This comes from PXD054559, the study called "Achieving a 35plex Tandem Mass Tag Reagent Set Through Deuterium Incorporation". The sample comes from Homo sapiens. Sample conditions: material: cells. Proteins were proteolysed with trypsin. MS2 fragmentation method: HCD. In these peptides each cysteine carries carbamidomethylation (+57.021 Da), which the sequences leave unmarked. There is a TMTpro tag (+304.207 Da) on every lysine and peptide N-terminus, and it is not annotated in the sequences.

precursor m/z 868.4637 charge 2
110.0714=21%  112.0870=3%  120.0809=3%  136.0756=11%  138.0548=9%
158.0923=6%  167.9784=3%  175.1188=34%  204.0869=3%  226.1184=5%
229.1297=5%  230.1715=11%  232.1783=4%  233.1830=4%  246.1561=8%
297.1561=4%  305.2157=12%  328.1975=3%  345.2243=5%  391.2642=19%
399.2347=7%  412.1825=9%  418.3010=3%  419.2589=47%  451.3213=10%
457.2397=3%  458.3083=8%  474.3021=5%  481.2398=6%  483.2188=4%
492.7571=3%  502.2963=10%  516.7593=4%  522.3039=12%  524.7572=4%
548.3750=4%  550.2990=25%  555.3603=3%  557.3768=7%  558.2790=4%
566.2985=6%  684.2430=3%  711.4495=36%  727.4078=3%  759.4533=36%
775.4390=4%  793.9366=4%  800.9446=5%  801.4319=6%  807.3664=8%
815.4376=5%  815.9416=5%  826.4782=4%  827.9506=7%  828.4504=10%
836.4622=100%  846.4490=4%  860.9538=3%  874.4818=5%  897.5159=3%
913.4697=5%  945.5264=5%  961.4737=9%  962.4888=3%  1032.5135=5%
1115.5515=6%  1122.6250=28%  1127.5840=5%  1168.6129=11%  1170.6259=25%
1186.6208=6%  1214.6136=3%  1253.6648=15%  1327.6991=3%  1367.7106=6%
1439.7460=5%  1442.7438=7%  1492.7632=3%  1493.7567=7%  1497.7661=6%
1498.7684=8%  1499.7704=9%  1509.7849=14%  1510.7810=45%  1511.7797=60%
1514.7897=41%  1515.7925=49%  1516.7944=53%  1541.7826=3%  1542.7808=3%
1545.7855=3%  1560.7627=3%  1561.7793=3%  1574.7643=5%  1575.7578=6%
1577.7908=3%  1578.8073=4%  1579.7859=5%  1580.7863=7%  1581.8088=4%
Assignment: NMPQADAM(+15.99)VLVAR (confidence 99%)
Calculated monoisotopic mass: 1734.9082 Da; Explained intensity: 41%; Cleavages seen: 10 of 12; Source protein: Nuclear receptor coactivator 5 (NCOA5, Q9HCD5); Position in protein: 280-292; Order not shown by the fragments: P3-A5
Assigned peaks: 175.12: y1; 246.16: y2; 345.22: y3; 458.31: y4; 557.38: y5; 775.44: y7; 1186.62: y11; 419.26: b1; 550.30: b2; 846.45: b5; 961.47: b6; 1032.51: b7; 158.09: y1-NH3; 229.13: y2-NH3; 328.20: y3-NH3; 711.45: y7-CH4SO; 826.48: y8-CH4SO; 897.52: y9-CH4SO; 1122.63: y11-CH4SO; 1168.61: y11-H2O; 1253.66: y12-CH4SO; 1115.55: b8-CH4SO; 1214.61: b9-CH4SO; 1327.70: b10-CH4SO; 391.26: a1; 522.30: a2; 836.46: prec-CH4SO++; 297.16: int. PQA; 412.18: int. PQAD; 483.22: int. PQADA; 112.09: immonium R-NH3; 305.22: intact tag